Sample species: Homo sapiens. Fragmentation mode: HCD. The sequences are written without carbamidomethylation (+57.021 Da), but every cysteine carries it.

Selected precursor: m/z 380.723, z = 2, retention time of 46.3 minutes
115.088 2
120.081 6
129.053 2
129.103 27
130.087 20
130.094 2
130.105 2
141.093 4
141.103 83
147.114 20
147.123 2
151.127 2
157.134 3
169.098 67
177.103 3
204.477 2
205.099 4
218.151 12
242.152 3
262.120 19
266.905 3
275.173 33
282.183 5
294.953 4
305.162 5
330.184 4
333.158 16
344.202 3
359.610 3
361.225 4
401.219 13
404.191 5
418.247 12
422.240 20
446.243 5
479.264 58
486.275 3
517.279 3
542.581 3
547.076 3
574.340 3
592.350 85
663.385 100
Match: PALGFGAK
Reliability: firm
Other candidates: -
Mods: none; Share of listed intensity explained: 87%; Order taken from the database: none
Fragment matches:
F immonium: 120.081
y1-H2O: 129.103
y1-NH3: 130.087
y1-H2O 13C: 130.105
a2: 141.103
y1: 147.114
b2: 169.098
int. GF-CO: 177.103
int. GF: 205.099
y2: 218.151
int. ALG: 242.152
int. GFG: 262.120
y3: 275.173
b3: 282.183
int. GFGA: 333.158
y4: 422.240
y5: 479.264
b5: 486.275
y6: 592.350
y7: 663.385